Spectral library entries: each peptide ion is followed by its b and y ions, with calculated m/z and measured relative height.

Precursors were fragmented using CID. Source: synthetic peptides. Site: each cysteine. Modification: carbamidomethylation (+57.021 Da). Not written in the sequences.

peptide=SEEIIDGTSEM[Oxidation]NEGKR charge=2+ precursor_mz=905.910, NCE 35
346.124; I=24 <b3>
360.235; I=8 <y3>
459.209; I=25 <b4>
489.278; I=2 <y4>
562.754; I=10 <y10^2>
572.293; I=10 <b5>
603.321; I=8 <y5>
620.267; I=6 <y11^2>
676.809; I=14 <y12^2>
687.320; I=20 <b6>
733.351; I=12 <y13^2>
750.356; I=12 <y6>
797.872; I=20 <y14^2>
845.389; I=4 <b8>
862.394; I=4 <y15^2>
879.399; I=10 <y7>
966.431; I=25 <y8>
1061.463; I=12 <b10>
1067.479; I=12 <y9>
1124.500; I=100 <y10>
1239.527; I=57 <y11>
1352.611; I=24 <y12>
1451.584; I=4 <b13>
1636.701; I=2 <b15>

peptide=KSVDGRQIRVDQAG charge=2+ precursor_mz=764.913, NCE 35
430.230; I=5 <b4>
520.802; I=3 <b9^2>
550.302; I=37 <y10^2>
570.336; I=3 <b10^2>
607.815; I=1 <y11^2>
627.849; I=100 <b11^2>
643.352; I=3 <b6>
645.331; I=3 <y6>
657.350; I=1 <y12^2>
691.879; I=6 <b12^2>
700.866; I=8 <y13^2>
727.397; I=8 <b13^2>
758.416; I=2 <y7>
886.474; I=3 <y8>
1099.597; I=6 <y10>

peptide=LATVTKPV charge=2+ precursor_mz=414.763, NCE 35
185.128; I=48 <b2>
215.139; I=55 <y2>
286.176; I=13 <b3>
322.703; I=29 <y6^2>
343.234; I=9 <y3>
356.224; I=5 <b7^2>
358.221; I=3 <y7^2>
385.245; I=14 <b4>
444.282; I=37 <y4>
486.292; I=10 <b5>
543.350; I=19 <y5>
614.387; I=52 <b6>
644.398; I=100 <y6>
711.440; I=1 <b7>
715.435; I=5 <y7>

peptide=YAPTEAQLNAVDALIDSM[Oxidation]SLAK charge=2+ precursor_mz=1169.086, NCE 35
418.266; I=2 <y4>
562.251; I=2 <b5>
565.301; I=1 <y5>
633.288; I=3 <b6>
652.333; I=11 <y6>
761.346; I=5 <b7>
767.360; I=23 <y7>
874.430; I=9 <b8>
880.444; I=21 <y8>
952.985; I=2 <y18^2>
988.473; I=4 <b9>
993.529; I=16 <y9>
1052.036; I=100 <y20^2>
1059.510; I=8 <b10>
1064.566; I=21 <y10>
1087.554; I=3 <y21^2>
1158.579; I=2 <b11>
1179.593; I=27 <y11>
1273.606; I=8 <b12>
1278.661; I=23 <y12>
1344.643; I=5 <b13>
1349.698; I=18 <y13>
1457.727; I=7 <b14>
1463.741; I=33 <y14>
1570.811; I=8 <b15>
1576.825; I=16 <y15>
1685.838; I=4 <b16>
1704.884; I=7 <y16>
1775.921; I=7 <y17>
1904.963; I=1 <y18>

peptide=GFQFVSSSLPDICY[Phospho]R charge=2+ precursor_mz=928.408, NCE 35
333.156; I=2 <b3>
418.149; I=2 <y2>
480.224; I=4 <b4>
508.717; I=1 <y7^2>
552.233; I=1 <y8^2>
578.179; I=15 <y3>
579.293; I=10 <b5>
595.749; I=2 <y9^2>
639.265; I=1 <y10^2>
666.325; I=5 <b6>
691.263; I=5 <y4>
753.357; I=3 <b7>
762.334; I=4 <y12^2>
806.290; I=5 <y5>
826.363; I=5 <y13^2>
840.389; I=8 <b8>
899.897; I=11 <y14^2>
903.343; I=100 <y6>
953.473; I=9 <b9>
1016.427; I=14 <y7>
1050.526; I=1 <b10>
1103.459; I=12 <y8>
1165.552; I=3 <b11>
1190.491; I=10 <y9>
1277.523; I=28 <y10>
1278.636; I=14 <b12>
1376.592; I=4 <y11>
1438.667; I=2 <b13>
1523.660; I=4 <y12>
1681.697; I=2 <b14>

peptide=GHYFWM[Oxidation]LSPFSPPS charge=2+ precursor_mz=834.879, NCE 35
300.155; I=53 <y3>
358.151; I=2 <b3>
387.187; I=12 <y4>
505.219; I=2 <b4>
631.309; I=54 <y6>
685.305; I=3 <b11^2>
691.299; I=7 <b5>
718.341; I=25 <y7>
733.832; I=11 <b12^2>
782.358; I=6 <b13^2>
806.369; I=4 <y13^2>
951.418; I=31 <b7>
978.460; I=6 <y9>
1038.450; I=67 <b8>
1135.503; I=1 <b9>
1164.539; I=4 <y10>
1282.571; I=25 <b10>
1369.603; I=100 <b11>
1466.656; I=1 <b12>

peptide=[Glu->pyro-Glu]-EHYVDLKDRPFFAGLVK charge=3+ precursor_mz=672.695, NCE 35
244.166; I=2 <y5^2>
246.181; I=6 <y2>
249.098; I=34 <b2>
313.632; I=1 <b5^2>
317.700; I=1 <y6^2>
359.265; I=4 <y3>
370.174; I=2 <b6^2>
412.162; I=39 <b3>
416.287; I=2 <y4>
434.222; I=2 <b7^2>
439.760; I=4 <y8^2>
487.324; I=6 <y5>
491.735; I=3 <b8^2>
511.230; I=14 <b4>
517.811; I=20 <y9^2>
569.786; I=13 <b9^2>
575.324; I=14 <y10^2>
618.312; I=8 <b10^2>
626.257; I=42 <b5>
634.392; I=4 <y6>
639.372; I=34 <y11^2>
691.846; I=3 <b11^2>
695.914; I=70 <y12^2>
739.341; I=6 <b6>
753.427; I=81 <y13^2>
765.380; I=3 <b12^2>
781.461; I=3 <y7>
800.899; I=3 <b13^2>
802.962; I=67 <y14^2>
829.410; I=25 <b14^2>
867.436; I=4 <b7>
878.513; I=15 <y8>
884.493; I=100 <y15^2>
885.952; I=43 <b15^2>
935.486; I=35 <b16^2>
953.023; I=1 <y16^2>
982.463; I=5 <b8>
1034.615; I=3 <y9>

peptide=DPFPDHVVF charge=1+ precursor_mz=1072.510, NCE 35
501.282; I=4 <y4>
709.294; I=5 <b6>
713.362; I=23 <y6>
808.362; I=29 <b7>
860.430; I=11 <y7>
907.431; I=28 <b8>
957.483; I=100 <y8>

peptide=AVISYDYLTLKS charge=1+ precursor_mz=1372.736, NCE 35
448.277; I=28 <y4>
534.292; I=16 <b5>
561.361; I=28 <y5>
649.319; I=48 <b6>
724.424; I=96 <y6>
812.383; I=100 <b7>
839.451; I=44 <y7>
925.467; I=72 <b8>
1002.514; I=8 <y8>
1026.514; I=88 <b9>
1089.546; I=68 <y9>
1139.598; I=64 <b10>
1202.630; I=12 <y10>
1267.693; I=8 <b11>

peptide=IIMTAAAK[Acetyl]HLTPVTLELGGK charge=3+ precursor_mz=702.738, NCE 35
227.175; I=5 <b2>
261.156; I=3 <y3>
358.216; I=1 <b3>
374.240; I=3 <y4>
457.271; I=56 <y9^2>
459.264; I=2 <b4>
490.273; I=10 <b9^2>
503.282; I=6 <y5>
507.795; I=3 <y10^2>
530.301; I=4 <b5>
546.815; I=10 <b10^2>
597.339; I=73 <b11^2>
601.338; I=3 <b6>
616.366; I=7 <y6>
632.867; I=7 <y12^2>
645.866; I=6 <b12^2>
672.375; I=3 <b7>
695.400; I=1 <b13^2>
717.414; I=19 <y7>
745.924; I=5 <b14^2>
753.438; I=7 <y14^2>
788.956; I=20 <y15^2>
802.466; I=2 <b15^2>
816.483; I=6 <y8>
824.475; I=11 <y16^2>
842.480; I=3 <b8>
866.987; I=5 <b16^2>
874.999; I=16 <y17^2>
913.535; I=100 <y9>
923.529; I=19 <b17^2>
940.519; I=78 <y18^2>
952.040; I=5 <b18^2>
979.539; I=5 <b9>
980.550; I=4 <b19^2>
997.061; I=4 <y19^2>
1014.583; I=4 <y10>
1092.623; I=3 <b10>
1193.671; I=25 <b11>